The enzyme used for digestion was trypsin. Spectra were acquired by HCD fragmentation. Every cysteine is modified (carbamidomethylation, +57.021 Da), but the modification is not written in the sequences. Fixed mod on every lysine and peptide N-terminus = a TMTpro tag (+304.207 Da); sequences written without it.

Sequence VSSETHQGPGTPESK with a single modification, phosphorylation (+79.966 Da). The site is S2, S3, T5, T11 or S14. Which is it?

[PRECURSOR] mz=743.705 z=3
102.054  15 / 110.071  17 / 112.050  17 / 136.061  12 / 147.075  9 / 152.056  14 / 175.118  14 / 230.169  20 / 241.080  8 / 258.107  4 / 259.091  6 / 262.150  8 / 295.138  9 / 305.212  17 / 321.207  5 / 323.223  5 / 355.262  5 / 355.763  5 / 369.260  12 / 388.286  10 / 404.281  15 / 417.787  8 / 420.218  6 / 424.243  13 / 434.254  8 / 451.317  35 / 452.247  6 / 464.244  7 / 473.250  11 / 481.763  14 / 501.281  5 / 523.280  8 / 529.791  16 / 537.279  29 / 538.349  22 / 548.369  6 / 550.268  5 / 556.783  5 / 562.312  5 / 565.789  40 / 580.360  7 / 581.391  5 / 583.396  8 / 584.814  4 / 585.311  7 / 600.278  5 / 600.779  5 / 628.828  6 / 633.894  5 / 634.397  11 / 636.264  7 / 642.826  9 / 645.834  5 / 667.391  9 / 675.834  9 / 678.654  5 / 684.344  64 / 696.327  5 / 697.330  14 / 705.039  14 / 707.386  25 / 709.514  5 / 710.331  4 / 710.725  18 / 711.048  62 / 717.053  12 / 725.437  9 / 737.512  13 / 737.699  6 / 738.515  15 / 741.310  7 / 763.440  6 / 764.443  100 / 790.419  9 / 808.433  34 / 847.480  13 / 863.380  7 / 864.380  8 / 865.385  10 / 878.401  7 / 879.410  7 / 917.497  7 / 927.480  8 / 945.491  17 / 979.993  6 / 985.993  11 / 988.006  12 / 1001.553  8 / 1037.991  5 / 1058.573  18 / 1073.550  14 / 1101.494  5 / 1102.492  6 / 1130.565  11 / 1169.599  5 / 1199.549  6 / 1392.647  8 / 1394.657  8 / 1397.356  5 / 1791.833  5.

It is T11, and not S14, that fits y2 at 538.349, y3 at 667.391 and y4 at 764.443. Supporting ion data: b7++ at 537.279, b8++ at 565.789 and b5 at 808.433. Fit: T11, not T5. T11 fits b7++ at 537.279, b8++ at 565.789 and b5 at 808.433; the alternative, S3, fails to. The modified residue is T11: VSSETHQGPGT[Phospho]PESK.

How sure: very high
Ions assigned: y1 451.32, y2 538.35, y3 667.39, y4 764.44, y7++ 550.27, b1 404.28, b4 707.39, b5 808.43, b6 945.49, b6++ 473.25, b7 1073.55, b7++ 537.28, b8 1130.57, b8++ 565.79, b10++ 642.83, y5-H3PO4 847.48, y5-H3PO4++ 424.24, y7-H3PO4 1001.55, y7-H3PO4++ 501.28, y8-H3PO4 1058.57, y8-H3PO4++ 529.79, b5-H2O 790.42, b6-H2O 927.48, b6-H2O++ 464.24, b8-H2O++ 556.78, b11-H3PO4++ 684.34, a6 917.50, precursor-H3PO4+++ 711.05, precursor-H2O+++ 737.70, immonium E 102.05, immonium H 110.07, tag ion 305.21